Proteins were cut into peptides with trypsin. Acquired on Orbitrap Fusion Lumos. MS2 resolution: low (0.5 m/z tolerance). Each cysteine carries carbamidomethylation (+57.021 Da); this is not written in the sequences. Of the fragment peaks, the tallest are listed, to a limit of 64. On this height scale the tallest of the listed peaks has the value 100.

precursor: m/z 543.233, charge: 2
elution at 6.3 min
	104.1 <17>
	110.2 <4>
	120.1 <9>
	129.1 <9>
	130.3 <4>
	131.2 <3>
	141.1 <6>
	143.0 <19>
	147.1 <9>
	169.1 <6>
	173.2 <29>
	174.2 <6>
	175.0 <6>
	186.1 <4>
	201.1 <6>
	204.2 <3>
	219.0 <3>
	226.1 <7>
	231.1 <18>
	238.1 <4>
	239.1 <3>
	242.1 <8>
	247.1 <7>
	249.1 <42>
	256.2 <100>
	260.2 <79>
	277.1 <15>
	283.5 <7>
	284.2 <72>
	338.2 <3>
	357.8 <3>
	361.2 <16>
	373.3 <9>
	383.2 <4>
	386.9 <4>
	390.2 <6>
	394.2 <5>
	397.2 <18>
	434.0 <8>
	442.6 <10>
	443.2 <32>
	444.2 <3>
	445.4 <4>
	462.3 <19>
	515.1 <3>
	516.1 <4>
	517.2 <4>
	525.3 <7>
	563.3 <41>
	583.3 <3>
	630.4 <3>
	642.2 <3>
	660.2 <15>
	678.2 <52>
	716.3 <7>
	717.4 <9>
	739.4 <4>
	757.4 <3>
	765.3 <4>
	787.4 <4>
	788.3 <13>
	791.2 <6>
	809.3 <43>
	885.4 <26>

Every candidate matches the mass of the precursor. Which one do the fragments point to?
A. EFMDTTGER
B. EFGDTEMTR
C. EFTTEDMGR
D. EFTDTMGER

Answer: A

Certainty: 0.99
Peaks accounted for:
| m/z | ion |
|---|---|
| 104.1 | immonium M |
| 120.1 | immonium F |
| 249.1 | a2 |
| 277.1 | b2 |
| 361.2 | y3 |
| 390.2 | b3-H2O |
| 462.3 | y4 |
| 563.3 | y5 |
| 660.2 | y6-H2O |
| 678.2 | y6 |
| 809.3 | y7 |